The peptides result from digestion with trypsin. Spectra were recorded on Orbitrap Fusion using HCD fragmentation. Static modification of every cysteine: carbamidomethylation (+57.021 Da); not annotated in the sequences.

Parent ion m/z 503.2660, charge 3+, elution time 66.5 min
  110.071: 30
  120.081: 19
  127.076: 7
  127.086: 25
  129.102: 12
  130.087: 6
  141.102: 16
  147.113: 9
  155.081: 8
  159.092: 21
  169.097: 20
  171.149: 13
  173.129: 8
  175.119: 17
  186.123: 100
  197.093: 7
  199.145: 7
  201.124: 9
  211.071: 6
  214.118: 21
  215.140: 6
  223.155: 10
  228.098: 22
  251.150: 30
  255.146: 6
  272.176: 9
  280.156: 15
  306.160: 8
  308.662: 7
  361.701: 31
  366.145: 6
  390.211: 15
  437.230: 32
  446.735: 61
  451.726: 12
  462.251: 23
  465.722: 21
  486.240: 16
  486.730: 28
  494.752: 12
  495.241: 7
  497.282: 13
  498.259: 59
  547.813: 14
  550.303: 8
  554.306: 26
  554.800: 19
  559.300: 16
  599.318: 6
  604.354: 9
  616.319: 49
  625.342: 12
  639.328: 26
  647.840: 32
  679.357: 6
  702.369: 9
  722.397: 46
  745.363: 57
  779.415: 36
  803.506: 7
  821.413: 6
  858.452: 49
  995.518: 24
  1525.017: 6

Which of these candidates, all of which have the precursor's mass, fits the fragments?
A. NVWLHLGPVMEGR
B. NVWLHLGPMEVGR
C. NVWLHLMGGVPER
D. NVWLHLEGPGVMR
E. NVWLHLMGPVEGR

Answer: D
Number of matched b and y ions: 8 for A, 8 for B, 8 for C, 15 for D and 8 for E.

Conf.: very high, 99%
Peak annotations:
- 110.071: imm. H
- 127.086: internal GP-CO
- 155.081: internal GP
- 159.092: imm. W
- 175.119: y(1)
- 186.123: a(2)
- 197.093: b(2)-NH3
- 214.118: b(2)
- 223.155: internal LH-CO
- 251.150: internal LH
- 280.156: y(5) 2+
- 306.160: y(2)
- 308.662: y(6) 2+
- 437.230: internal WLH
- 446.735: b(7) 2+
- 462.251: y(4)
- 498.259: y(9) 2+
- 554.800: y(10) 2+
- 559.300: y(5)
- 616.319: y(6)
- 639.328: y(11)-NH3 2+
- 647.840: y(11) 2+
- 745.363: y(7)
- 858.452: y(8)
- 995.518: y(9)